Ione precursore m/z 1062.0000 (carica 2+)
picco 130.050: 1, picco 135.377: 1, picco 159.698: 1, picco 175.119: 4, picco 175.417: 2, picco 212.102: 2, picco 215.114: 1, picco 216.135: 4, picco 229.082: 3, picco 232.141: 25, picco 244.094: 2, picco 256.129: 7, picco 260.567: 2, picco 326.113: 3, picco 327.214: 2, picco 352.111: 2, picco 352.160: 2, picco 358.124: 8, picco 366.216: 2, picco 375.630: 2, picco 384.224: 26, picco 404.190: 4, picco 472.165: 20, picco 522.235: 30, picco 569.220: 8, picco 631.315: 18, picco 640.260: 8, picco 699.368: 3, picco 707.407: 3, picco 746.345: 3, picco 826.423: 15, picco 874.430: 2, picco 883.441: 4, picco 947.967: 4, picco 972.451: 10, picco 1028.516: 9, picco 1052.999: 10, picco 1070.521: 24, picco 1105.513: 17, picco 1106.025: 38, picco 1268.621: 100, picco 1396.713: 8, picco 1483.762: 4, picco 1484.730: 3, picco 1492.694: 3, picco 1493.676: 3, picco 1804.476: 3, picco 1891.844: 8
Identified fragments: [(175.119, "y1"), (212.102, "internal NP"), (215.114, "y2-NH3"), (216.135, "internal SK"), (229.082, "b2"), (232.141, "y2"), (244.094, "internal EN"), (256.129, "internal PAS"), (358.124, "b3"), (384.224, "internal PASK"), (404.190, "y4"), (472.165, "b4"), (569.220, "b5"), (631.315, "y6"), (640.260, "b6"), (746.345, "y7"), (826.423, "y16++"), (883.441, "y17++"), (947.967, "y18++"), (1052.999, "parent-H2O++"), (1070.521, "y10"), (1268.621, "y12"), (1396.713, "y13"), (1483.762, "y14"), (1492.694, "b14")]
Assignment: [Acetyl]-GEENPASKPTPVQDVQGDGR (99%)
Calculated mass: 2121.9927 Da | Precursor error: -3.4 ppm | Explained intensity: 68% | Cleavages seen: 13 of 19 | Taxon: Homo sapiens | Order not fixed by the main ion series: G1-E2, P9-T10, P11-Q13, V15-Q16, G17-D18

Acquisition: Origin (species): Homo sapiens. Fragmentation mode: HCD.